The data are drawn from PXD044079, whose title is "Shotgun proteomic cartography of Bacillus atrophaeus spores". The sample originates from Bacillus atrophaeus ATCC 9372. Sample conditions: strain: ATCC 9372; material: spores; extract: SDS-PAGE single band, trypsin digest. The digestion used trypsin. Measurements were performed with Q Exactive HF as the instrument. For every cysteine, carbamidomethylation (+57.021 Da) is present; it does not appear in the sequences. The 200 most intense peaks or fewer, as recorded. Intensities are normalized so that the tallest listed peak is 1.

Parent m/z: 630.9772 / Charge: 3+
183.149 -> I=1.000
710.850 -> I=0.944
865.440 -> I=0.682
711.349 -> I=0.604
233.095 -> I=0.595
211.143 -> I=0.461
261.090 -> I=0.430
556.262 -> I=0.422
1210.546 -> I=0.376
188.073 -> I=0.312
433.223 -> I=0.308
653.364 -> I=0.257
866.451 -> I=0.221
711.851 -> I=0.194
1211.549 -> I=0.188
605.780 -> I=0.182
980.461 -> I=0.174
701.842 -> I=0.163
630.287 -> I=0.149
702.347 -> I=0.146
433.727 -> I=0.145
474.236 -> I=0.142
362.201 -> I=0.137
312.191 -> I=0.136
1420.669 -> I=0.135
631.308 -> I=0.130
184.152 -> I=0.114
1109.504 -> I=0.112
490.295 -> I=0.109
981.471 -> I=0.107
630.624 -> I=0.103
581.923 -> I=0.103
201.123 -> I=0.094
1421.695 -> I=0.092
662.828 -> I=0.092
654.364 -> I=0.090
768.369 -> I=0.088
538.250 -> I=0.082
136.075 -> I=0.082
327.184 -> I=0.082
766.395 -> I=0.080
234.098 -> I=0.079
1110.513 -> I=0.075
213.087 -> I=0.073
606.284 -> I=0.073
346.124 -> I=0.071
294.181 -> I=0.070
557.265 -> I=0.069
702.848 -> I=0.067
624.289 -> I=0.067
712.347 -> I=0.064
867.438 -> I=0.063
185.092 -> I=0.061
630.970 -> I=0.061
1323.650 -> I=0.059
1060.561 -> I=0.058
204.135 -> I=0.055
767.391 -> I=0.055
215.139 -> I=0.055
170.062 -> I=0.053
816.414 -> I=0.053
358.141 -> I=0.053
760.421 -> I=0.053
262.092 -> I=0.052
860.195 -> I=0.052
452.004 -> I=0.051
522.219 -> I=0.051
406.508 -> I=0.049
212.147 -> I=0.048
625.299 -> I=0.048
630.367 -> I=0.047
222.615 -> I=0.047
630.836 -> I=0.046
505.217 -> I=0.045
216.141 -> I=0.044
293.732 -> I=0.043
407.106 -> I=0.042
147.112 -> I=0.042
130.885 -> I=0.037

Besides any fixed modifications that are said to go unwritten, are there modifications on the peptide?
No, none.

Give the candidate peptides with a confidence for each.
MEPLPLTEDPDYKGTGK, probability 99%

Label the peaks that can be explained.
136.075 immonium Y, 147.112 y1, 183.149 int(PL-CO), 184.152 int(PL-CO) M+1, 185.092 int(DP-CO), 204.135 y2, 211.143 int(PL), 212.147 int(PL) M+1, 213.087 int(DP), 215.139 int(LT), 233.095 a2, 234.098 a2 M+1, 261.090 b2, 262.092 b2 M+1, 294.181 int(PLT-H2O), 312.191 int(PLT), 327.184 y6 2+, 346.124 int(TED), 358.141 b3, 362.201 y4, 433.223 y8 2+, 433.727 y8 2+ M+1, 490.295 y5, 556.262 int(PLTED), 557.265 int(PLTED) M+1, 605.780 y11 2+, 606.284 y11 2+ M+1, 630.970 p 3+, 631.308 p 3+ M+1, 653.364 y6, 654.364 y6 M+1, 701.842 y13-H2O 2+, 702.347 y13-H2O 2+ M+1, 702.848 y13-H2O 2+ M+2, 710.850 y13 2+, 711.349 y13 2+ M+1, 711.851 y13 2+ M+2, 712.347 y13 2+ M+3, 865.440 y8, 866.451 y8 M+1, 980.461 y9, 981.471 y9 M+1, 1109.504 y10, 1110.513 y10 M+1, 1210.546 y11, 1211.549 y11 M+1, 1323.650 y12, 1420.669 y13

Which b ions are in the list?
b2 and b3.

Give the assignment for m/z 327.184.
You are looking at y6 2+ at m/z 327.184, which corresponds to the last 6 residues (YKGTGK), charge 2+.

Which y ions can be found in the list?
y1, y2, y4, y5, y6, y8, y9, y10, y11, y12 and y13.

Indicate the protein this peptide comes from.
NAD(P)-dependent dehydrogenase (BATR1942_02325, A0ABM5LUN3), residues 26 to 42.